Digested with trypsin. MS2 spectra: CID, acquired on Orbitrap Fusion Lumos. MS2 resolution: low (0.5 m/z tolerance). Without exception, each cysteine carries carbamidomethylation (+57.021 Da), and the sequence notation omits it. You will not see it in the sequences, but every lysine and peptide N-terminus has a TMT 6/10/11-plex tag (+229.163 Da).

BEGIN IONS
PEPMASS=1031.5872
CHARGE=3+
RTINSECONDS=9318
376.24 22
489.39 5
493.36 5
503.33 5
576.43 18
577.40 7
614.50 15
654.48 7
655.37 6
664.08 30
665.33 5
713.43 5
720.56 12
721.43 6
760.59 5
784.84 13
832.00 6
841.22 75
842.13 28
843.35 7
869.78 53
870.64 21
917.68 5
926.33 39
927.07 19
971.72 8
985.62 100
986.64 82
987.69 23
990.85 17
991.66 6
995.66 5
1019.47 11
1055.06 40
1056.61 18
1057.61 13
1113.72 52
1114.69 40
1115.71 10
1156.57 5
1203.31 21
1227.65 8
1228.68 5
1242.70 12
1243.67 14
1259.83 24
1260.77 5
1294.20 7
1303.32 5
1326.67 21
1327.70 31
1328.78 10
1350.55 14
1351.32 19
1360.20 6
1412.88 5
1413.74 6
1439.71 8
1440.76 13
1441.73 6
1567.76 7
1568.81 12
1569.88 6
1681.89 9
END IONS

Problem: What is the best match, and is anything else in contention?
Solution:
* CLPLEEGQAVLQLGIEGAPQALSIK - near certain

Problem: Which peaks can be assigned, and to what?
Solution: 985.62 (y7); 841.22 (b13²⁺); 869.78 (b14²⁺); 1113.72 (y9); 1055.06 (b18²⁺); 1114.69 (y9 iso1); 926.33 (b15²⁺); 664.08 (b10²⁺); 376.24 (y1); 1326.67 (b10); 576.43 (y3); 1056.61 (y8); 990.85 (b16²⁺); 614.50 (b9²⁺); 784.84 (b12²⁺); 1057.61 (y8 iso1); 720.56 (b11²⁺); 1242.70 (y10); 1019.47 (b17²⁺); 1439.71 (b11); 1227.65 (b9); 577.40 (y3 iso1); 1567.76 (b12); 832.00 (b13-H2O²⁺); 713.43 (b4); 489.39 (y2); 503.33 (b2); 1156.57 (b8); 493.36 (y7²⁺); 1228.68 (b9 iso1); 1412.88 (y12); 760.59 (y5)

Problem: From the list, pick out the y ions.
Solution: y1, y2, y3, y5, y7, y8, y9, y10 and y12.

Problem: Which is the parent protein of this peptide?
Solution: Protein-tyrosine kinase 2-beta (PTK2B, Q14289), residues 310 to 334.

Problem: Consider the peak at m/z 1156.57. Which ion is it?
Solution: The peak at m/z 1156.57 is b8: the first 8 residues (CLPLEEGQ), charge 1+.